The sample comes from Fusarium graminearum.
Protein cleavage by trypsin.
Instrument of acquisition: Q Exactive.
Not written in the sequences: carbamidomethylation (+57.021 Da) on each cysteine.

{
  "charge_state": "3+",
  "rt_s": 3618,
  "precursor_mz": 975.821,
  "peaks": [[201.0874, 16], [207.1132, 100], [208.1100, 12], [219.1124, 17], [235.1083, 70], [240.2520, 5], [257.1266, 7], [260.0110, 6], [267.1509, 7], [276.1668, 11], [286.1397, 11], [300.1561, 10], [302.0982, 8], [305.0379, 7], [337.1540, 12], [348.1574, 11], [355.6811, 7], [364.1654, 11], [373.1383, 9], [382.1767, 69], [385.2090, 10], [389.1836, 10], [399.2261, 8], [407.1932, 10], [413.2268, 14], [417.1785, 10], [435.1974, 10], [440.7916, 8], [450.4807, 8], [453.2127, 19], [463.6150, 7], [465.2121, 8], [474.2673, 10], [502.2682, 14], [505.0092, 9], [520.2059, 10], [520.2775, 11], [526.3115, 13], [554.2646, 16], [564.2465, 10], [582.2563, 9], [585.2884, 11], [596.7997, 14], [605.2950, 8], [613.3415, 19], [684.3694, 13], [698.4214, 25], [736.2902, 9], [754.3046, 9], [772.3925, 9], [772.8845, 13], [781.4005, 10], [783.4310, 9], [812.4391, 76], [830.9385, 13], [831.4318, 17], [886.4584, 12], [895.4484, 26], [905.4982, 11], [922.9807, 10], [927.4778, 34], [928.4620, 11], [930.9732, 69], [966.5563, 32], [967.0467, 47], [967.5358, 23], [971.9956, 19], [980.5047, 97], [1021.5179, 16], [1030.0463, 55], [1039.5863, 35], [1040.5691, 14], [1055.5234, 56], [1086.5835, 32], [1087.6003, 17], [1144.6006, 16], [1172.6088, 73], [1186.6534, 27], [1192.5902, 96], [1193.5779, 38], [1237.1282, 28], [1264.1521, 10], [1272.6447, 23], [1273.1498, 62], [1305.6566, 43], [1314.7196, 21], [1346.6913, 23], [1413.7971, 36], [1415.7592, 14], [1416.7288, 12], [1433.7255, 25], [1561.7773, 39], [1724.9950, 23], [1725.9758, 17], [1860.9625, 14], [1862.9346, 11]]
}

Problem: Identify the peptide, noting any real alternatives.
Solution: SFFAEGDLVVAEVQQLHQDGAASLHTR
Confidence: 0.99

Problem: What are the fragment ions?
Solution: y2 276.1668, y3 413.2268, y3++ 207.1132, y4 526.3115, y5 613.3415, y6 684.3694, y8 812.4391, y9 927.4778, y10 1055.5234, y11 1192.5902, y11++ 596.7997, y12 1305.6566, y13 1433.7255, y14 1561.7773, y14++ 781.4005, y15++ 830.9385, y16++ 895.4484, y17++ 930.9732, y18++ 980.5047, y19++ 1030.0463, y20++ 1086.5835, y22++ 1172.6088, y23++ 1237.1282, y24++ 1272.6447, b2 235.1083, b3 382.1767, b4 453.2127, b5 582.2563, b7 754.3046, y14-H2O++ 772.3925, y14-NH3++ 772.8845, y16-H2O++ 886.4584, y18-NH3++ 971.9956, y19-NH3++ 1021.5179, b3-H2O 364.1654, b4-H2O 435.1974, b5-H2O 564.2465, b7-H2O 736.2902, a5 554.2646, AE internal 201.0874, FA internal 219.1124, QQ internal 257.1266, GDL internal 286.1397, VAE internal 300.1561, EGD internal 302.0982, FAE internal 348.1574, AEGD internal 373.1383, GDLV internal 385.2090, VVAE internal 399.2261, y24++ isotope 1273.1498

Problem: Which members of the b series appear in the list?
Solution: b2, b3, b4, b5 and b7.

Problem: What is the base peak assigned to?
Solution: The m/z 207.1132 peak is y3++, meaning the last 3 residues (HTR), charge 2+.

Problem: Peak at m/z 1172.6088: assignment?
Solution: Peak m/z 1172.6088 -> y22++: the last 22 residues (GDLVVAEVQQLHQDGAASLHTR), charge 2+.

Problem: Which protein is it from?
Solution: Uncharacterized protein (FUG_LOCUS179057, A0A2H3H330, Gibberella zeae), residues 150 to 176.